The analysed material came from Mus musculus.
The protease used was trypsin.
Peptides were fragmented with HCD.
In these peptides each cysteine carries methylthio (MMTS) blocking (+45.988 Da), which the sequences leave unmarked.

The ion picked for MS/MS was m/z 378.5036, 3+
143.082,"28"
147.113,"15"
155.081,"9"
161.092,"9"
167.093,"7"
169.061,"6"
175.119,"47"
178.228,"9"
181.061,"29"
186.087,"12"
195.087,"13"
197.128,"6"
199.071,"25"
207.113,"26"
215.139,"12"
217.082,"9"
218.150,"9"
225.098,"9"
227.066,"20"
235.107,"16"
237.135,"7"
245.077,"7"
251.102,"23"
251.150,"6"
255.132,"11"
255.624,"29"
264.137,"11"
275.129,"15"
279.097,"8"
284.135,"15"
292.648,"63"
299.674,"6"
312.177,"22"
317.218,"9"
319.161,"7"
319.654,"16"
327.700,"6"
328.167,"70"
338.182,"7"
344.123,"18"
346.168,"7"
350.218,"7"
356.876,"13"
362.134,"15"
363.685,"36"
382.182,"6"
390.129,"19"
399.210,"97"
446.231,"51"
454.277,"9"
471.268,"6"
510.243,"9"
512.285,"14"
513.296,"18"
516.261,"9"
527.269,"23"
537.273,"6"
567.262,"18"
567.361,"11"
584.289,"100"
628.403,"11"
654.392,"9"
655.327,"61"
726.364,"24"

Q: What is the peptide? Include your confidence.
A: EDYAAGQSHR, probability 0.99

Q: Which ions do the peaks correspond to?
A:
AA internal 143.082
y1 175.119
GQ internal 186.087
YA-CO internal 207.113
a2 217.082
SH internal 225.098
b2-H2O 227.066
YA internal 235.107
b2 245.077
DY-CO internal 251.102
y4-H2O^2 255.132
y4-NH3^2 255.624
y4^2 264.137
DY internal 279.097
y5-NH3^2 284.135
y5^2 292.648
y2 312.177
y6-H2O^2 319.161
y6-NH3^2 319.654
y6^2 328.167
y7^2 363.685
y3-NH3 382.182
b3-H2O 390.129
y3 399.210
y4-NH3 510.243
y4 527.269
y5-NH3 567.262
y5 584.289
y6 655.327
y7 726.364
Further peaks fit a co-eluting peptide: TSLHVAK, 2+, precursor 378.22. Ions: y1 147.113, y2 218.150, y3 317.218, y4 454.277, y5 567.361, y6 654.392